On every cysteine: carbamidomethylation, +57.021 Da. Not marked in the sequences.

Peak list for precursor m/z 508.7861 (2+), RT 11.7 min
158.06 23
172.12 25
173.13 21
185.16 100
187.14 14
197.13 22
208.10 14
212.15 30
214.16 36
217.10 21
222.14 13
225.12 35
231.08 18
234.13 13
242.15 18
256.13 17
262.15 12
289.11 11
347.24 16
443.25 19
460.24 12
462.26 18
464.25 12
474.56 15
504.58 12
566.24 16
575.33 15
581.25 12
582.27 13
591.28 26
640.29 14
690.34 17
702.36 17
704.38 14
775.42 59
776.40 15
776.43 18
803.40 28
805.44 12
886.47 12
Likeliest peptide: LQAEIDSIK - 99%
Theoretical neutral mass: 1015.5550 Da
Share of listed intensity explained: 28%
Residues whose order the peaks leave open: L1-Q2, S7-K9
Fragment annotation:
m/z 347.24: y3
m/z 462.26: y4
m/z 575.33: y5
m/z 704.38: y6
m/z 775.42: y7
m/z 242.15: b2
m/z 443.25: y8-H2O(2+)
m/z 225.12: b2-NH3
m/z 214.16: a2

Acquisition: Enzyme: trypsin.